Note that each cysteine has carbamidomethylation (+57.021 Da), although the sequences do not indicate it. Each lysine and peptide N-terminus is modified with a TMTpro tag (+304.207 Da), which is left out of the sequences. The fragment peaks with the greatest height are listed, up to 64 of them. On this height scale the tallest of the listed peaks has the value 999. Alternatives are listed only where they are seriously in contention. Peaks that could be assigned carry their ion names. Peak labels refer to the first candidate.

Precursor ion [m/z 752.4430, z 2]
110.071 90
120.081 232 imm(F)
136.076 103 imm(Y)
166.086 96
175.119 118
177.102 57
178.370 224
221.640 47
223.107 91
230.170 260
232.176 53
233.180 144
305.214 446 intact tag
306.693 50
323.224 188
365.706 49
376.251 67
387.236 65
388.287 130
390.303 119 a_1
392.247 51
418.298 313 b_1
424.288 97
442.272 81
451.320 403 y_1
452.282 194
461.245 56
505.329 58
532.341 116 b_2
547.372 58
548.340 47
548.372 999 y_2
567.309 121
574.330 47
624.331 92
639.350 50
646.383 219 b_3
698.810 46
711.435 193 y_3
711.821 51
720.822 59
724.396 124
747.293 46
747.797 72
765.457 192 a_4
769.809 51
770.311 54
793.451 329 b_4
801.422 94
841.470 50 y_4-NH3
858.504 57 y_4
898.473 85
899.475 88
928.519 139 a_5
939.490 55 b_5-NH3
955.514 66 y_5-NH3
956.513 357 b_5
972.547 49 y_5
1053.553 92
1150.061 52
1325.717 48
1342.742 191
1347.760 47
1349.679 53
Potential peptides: {"LNNFYPK": "confident"}
Chemical formula: C59[13C]14H112N12[15N]4O17; Error: -1.9 ppm; Order not shown by the fragments: none

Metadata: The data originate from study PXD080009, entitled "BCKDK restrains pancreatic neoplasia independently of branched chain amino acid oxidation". The analysed material came from Mus musculus. Sample details: material: pancreas tissue; extract: phosphopeptide enrichment (Fe-NTA). The proteins underwent trypsin digestion. Fragmentation: HCD; instrument: Orbitrap Fusion Lumos.